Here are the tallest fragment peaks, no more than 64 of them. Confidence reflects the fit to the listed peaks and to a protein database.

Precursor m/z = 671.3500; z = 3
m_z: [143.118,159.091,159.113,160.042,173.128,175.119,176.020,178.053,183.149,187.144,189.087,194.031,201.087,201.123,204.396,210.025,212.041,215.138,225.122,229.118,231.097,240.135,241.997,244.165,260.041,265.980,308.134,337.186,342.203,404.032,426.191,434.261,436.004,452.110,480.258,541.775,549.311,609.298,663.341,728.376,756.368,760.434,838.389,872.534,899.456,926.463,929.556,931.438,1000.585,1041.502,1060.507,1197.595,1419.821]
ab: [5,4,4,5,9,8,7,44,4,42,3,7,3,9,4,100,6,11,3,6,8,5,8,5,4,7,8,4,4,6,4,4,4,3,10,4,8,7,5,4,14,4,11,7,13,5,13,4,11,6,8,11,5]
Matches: {"TLTEIEKGVDGLFESFAR": "99%"}
PTMs: none | Precursor mass error: +1.0 ppm | Order taken from the database: T1-L2, T3-E6, G8-V9, G11-L12, S15-A17
Assigned peaks:
175.119: y(1)
187.144: a(2)
215.138: b(2)
480.258: y(4)
609.298: y(5)
663.341: y(12)^2+
756.368: y(6)
899.456: y(16)^2+
926.463: y(8)
1041.502: y(9)
1197.595: y(11)

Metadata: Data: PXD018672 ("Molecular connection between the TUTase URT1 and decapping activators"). Origin (species): Arabidopsis thaliana. Protein cleavage by trypsin.